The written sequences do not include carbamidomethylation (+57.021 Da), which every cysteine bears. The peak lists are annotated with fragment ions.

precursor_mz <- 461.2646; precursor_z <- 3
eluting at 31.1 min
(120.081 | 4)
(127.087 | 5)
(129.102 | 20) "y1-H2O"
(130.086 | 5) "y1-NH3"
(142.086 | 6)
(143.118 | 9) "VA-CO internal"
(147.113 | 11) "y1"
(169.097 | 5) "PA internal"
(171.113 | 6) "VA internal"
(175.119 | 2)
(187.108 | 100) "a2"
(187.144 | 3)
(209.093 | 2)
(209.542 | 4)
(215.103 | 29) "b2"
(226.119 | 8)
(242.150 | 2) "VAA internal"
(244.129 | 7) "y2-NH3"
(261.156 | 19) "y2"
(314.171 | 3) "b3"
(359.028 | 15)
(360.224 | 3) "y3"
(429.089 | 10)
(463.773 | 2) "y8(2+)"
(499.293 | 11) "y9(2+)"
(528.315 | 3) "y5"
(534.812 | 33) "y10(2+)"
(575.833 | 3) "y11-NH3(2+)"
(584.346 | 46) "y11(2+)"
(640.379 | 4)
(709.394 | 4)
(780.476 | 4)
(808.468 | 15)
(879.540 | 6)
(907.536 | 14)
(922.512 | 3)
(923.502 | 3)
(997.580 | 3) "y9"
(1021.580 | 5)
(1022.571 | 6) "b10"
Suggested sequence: DVVAAIREPAVNK
Est. probability: 0.99
Lower-ranked matches: none
Mods: none
Molecular formula: C60H104N18O19
Monoisotopic mass: 1380.7725 Da
Explained intensity: 73%
Bonds covered: 8 of 12
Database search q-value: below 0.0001
Source protein: Probable extra-cytoplasmic solute receptor (H16_B1280, Q0K1Q4)
Protein positions: 275-287
Species: Cupriavidus necator
Observed mass: 1380.772 Da
Residues the ladder does not order: D1-V2, I6-E8, P9-A10

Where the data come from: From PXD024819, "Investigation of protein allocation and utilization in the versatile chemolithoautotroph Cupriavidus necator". Biological source: Cupriavidus necator H16. Recorded for this sample: strain: H16 (DSM 428); genome: GCA_000009285.2; material: whole cells; setting: chemostat steady state; medium: minimal medium, ammonium limitation (fructose carbon source); dilution rate: 0.20 per hour. Peptides were produced with trypsin as the protease. Spectra from Q Exactive HF, fragmentation method HCD.